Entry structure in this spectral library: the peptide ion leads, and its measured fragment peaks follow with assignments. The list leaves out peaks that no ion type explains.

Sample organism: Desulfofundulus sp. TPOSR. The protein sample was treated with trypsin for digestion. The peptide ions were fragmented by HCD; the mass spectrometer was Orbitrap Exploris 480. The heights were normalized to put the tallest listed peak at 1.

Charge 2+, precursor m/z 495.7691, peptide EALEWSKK
• m/z = 102.055 ab = 0.290 ann = a1
• m/z = 129.103 ab = 0.306 ann = y1-H2O
• m/z = 130.087 ab = 0.111 ann = y1-NH3
• m/z = 147.113 ab = 0.218 ann = y1
• m/z = 157.135 ab = 0.046 ann = internal AL-CO
• m/z = 159.092 ab = 0.156 ann = imm. W
• m/z = 173.093 ab = 0.418 ann = a2
• m/z = 183.077 ab = 0.182 ann = b2-H2O
• m/z = 185.130 ab = 0.039 ann = internal AL
• m/z = 201.088 ab = 0.308 ann = b2
• m/z = 215.140 ab = 0.074 ann = internal LE-CO
• m/z = 216.135 ab = 0.183 ann = internal SK
• m/z = 243.135 ab = 0.196 ann = internal LE
• m/z = 257.199 ab = 0.031 ann = y2-H2O
• m/z = 275.209 ab = 0.138 ann = y2
• m/z = 296.162 ab = 0.191 ann = b3-H2O
• m/z = 314.173 ab = 0.063 ann = b3
• m/z = 330.181 ab = 0.151 ann = y5-H2O++
• m/z = 339.186 ab = 0.050 ann = y5++
• m/z = 344.232 ab = 0.043 ann = y3-H2O
• m/z = 362.241 ab = 0.341 ann = y3
• m/z = 395.728 ab = 0.254 ann = y6++
• m/z = 402.215 ab = 0.065 ann = internal WSK
• m/z = 425.205 ab = 0.098 ann = b4-H2O
• m/z = 431.245 ab = 0.104 ann = y7++
• m/z = 486.763 ab = 1.000 ann = precursor-H2O++
• m/z = 530.310 ab = 0.067 ann = y4-H2O
• m/z = 548.323 ab = 0.763 ann = y4
• m/z = 611.284 ab = 0.040 ann = b5-H2O
• m/z = 659.353 ab = 0.242 ann = y5-H2O
• m/z = 677.364 ab = 0.724 ann = y5
• m/z = 772.440 ab = 0.029 ann = y6-H2O
• m/z = 790.449 ab = 0.572 ann = y6
• m/z = 844.423 ab = 0.047 ann = b7
• m/z = 861.484 ab = 0.117 ann = y7
Conf.: 0.99

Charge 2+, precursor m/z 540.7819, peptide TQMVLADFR
• m/z = 101.071 ab = 0.088 ann = imm. Q
• m/z = 104.054 ab = 0.114 ann = imm. M
• m/z = 120.082 ab = 0.371 ann = imm. F
• m/z = 158.094 ab = 0.077 ann = y1-NH3
• m/z = 175.121 ab = 0.138 ann = y1
• m/z = 212.104 ab = 0.089 ann = b2-H2O
• m/z = 230.115 ab = 0.740 ann = b2
• m/z = 322.189 ab = 0.521 ann = y2
• m/z = 361.156 ab = 0.156 ann = b3
• m/z = 481.251 ab = 0.101 ann = y8-H2O++
• m/z = 508.255 ab = 0.148 ann = y4
• m/z = 621.336 ab = 0.413 ann = y5
• m/z = 720.408 ab = 0.476 ann = y6
• m/z = 851.447 ab = 1.000 ann = y7
Conf.: 0.99

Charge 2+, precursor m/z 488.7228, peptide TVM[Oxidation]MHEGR
• m/z = 112.088 ab = 0.152 ann = imm. R-NH3
• m/z = 173.130 ab = 1.000 ann = a2
• m/z = 175.121 ab = 0.440 ann = y1
• m/z = 201.125 ab = 0.196 ann = b2
• m/z = 249.627 ab = 0.175 ann = y4++
• m/z = 348.160 ab = 0.106 ann = b3
• m/z = 356.665 ab = 0.279 ann = y6-CH4SO++
• m/z = 361.185 ab = 0.188 ann = y3
• m/z = 388.663 ab = 0.320 ann = y6++
• m/z = 438.199 ab = 0.256 ann = y7++
• m/z = 456.725 ab = 0.222 ann = precursor-CH4SO++
• m/z = 498.244 ab = 0.336 ann = y4
• m/z = 629.285 ab = 0.385 ann = y5
• m/z = 712.326 ab = 0.833 ann = y6-CH4SO
• m/z = 776.320 ab = 0.484 ann = y6
Conf.: 0.99